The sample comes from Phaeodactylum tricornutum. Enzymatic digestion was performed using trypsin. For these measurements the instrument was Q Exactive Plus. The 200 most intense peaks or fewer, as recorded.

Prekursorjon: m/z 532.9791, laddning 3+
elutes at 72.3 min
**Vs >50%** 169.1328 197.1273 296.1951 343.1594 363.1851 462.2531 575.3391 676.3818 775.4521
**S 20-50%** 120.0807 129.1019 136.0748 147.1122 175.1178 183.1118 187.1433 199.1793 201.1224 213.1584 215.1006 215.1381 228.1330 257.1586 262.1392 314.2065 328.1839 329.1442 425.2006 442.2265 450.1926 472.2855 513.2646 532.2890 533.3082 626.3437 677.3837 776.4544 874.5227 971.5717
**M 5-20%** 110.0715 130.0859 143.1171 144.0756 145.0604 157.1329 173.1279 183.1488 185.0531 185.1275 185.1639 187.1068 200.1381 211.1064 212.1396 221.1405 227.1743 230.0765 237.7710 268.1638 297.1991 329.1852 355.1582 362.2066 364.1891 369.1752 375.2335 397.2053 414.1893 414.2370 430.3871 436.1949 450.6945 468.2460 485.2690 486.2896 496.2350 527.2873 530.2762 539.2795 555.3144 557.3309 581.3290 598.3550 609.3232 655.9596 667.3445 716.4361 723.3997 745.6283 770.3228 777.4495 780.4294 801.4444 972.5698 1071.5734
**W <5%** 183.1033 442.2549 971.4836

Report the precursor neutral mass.
Computed: 1595.915 Da. Method: (m/z − 1.00728) × 3.

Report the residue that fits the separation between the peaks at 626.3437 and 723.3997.
Difference 97.0560, in line with proline (P) (residue mass 97.0528).

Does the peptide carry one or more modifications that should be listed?
No reportable modification.

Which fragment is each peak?
y1-H2O (129.1019) | y1-NH3 (130.0859) | y1 (147.1122) | int. LA-CO (157.1329) | int. PV-CO (169.1328) | int. VT-CO (173.1279) | int. VT-H2O (183.1118) | int. LA (185.1275) | int. VL-CO (185.1639) | int. DV-CO (187.1068) | int. TL-CO (187.1433) | int. PV (197.1273) | a2 (200.1381) | int. VT (201.1224) | b2-NH3 (211.1064) | int. VL (213.1584) | int. DV (215.1006) | int. TL (215.1381) | b2 (228.1330) | int. ND (230.0765) | y2 (262.1392) | int. APV (268.1638) | int. PVV (296.1951) | int. PVV M+1 (297.1991) | int. VTL (314.2065) | int. DVL (328.1839) | int. NDV (329.1442) | int. DVL M+1 (329.1852) | b3 (343.1594) | y3 (363.1851) | y3 M+1 (364.1891) | b4-NH3 (425.2006) | b4 (442.2265) | y4 (462.2531) | y9++ (486.2896) | b5 (555.3144) | y5-H2O (557.3309) | y5 (575.3391) | a6 (598.3550) | b6-NH3 (609.3232) | b6 (626.3437) | y6 (676.3818) | y6 M+1 (677.3837) | b7 (723.3997) | y7 (775.4521) | y7 M+1 (776.4544) | y8 (874.5227) | y9 (971.5717) | y9 M+1 (972.5698)

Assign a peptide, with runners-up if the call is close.
LNDVLAPVVTLVTDK
Probability correct: 0.99
Close rivals: none close

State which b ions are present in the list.
b2, b3, b4, b5, b6 and b7.

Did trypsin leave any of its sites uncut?
Zero.